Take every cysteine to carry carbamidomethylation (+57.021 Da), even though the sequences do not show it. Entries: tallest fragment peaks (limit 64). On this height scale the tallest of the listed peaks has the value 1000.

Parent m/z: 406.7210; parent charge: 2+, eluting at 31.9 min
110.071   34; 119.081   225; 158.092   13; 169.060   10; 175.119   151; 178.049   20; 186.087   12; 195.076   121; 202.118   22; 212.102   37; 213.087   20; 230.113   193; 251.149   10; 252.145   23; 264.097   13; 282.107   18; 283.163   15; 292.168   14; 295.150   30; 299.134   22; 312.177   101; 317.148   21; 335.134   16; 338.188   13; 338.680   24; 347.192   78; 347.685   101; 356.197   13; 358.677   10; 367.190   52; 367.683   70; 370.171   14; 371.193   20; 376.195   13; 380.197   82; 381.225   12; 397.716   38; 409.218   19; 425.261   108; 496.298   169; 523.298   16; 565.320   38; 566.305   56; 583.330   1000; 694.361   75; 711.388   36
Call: TQSALHR
How sure: 0.99
Other possibilities: none
Modifications: none
Chemical formula: C33H57N13O11
Matched intensity: 76%
Protein: Sodium channel modifier 1 (SCNM1, Q9BWG6)
Position in protein: 114-120
Measured neutral mass: 811.427 Da
Interpreted peaks:
* 583.33 = y5
* 230.11 = b2
* 496.30 = y4
* 175.12 = y1
* 425.26 = y3
* 347.69 = y6-NH3^2+
* 312.18 = y2
* 347.19 = y6-H2O^2+
* 694.36 = y6-NH3
* 566.31 = y5-NH3
* 565.32 = y5-H2O
* 397.72 = precursor-H2O^2+
* 212.10 = b2-H2O
* 711.39 = y6
* 110.07 = imm(H)
* 295.15 = y2-NH3
* 299.13 = b3-H2O
* 202.12 = a2
* 317.15 = b3
* 213.09 = b2-NH3
* 409.22 = int(SALH)
* 283.16 = y5-H2O^2+
* 370.17 = b4-H2O
* 292.17 = y5^2+
* 158.09 = y1-NH3
* 356.20 = y6^2+
* 251.15 = int(LH)

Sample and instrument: The biological source of the sample is Homo sapiens. MS2 fragmentation method: HCD.